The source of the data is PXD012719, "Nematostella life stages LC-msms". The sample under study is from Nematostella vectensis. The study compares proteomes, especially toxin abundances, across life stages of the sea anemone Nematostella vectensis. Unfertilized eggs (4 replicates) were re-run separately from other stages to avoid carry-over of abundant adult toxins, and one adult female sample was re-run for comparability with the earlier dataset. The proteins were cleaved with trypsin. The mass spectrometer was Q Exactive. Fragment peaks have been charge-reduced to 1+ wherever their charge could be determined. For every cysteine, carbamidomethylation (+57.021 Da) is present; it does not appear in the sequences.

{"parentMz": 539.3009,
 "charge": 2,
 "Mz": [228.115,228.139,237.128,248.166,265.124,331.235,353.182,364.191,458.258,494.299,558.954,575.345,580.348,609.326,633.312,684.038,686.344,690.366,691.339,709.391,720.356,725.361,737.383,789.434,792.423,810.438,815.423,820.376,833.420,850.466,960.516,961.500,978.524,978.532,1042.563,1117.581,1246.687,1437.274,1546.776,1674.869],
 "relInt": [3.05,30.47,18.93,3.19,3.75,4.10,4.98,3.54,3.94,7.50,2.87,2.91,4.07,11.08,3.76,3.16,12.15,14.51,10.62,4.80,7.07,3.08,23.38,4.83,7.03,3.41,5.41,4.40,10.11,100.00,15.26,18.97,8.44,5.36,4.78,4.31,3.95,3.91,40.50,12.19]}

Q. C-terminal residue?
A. K, that is, lysine.

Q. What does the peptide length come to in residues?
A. It has 9 residues.

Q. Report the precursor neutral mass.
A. 1076.587 Da, which is the difference m/z − 1.00728 multiplied by 2.

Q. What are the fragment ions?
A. 331.235 [y3], 494.299 [y4], 609.326 [y5], 737.383 [y6], 850.466 [y7], 978.524 [y8], 720.356 [y6-NH3], 960.516 [y8-H2O], 961.500 [y8-NH3]

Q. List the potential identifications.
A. VQLQDYLAK (firm, 99%)

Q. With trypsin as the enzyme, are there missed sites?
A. There are none.

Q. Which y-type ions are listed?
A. y3, y4, y5, y6, y7 and y8.

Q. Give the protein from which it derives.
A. Uncharacterized protein (NEMVEDRAFT_v1g248130, A7SYQ0), residues 158 to 166.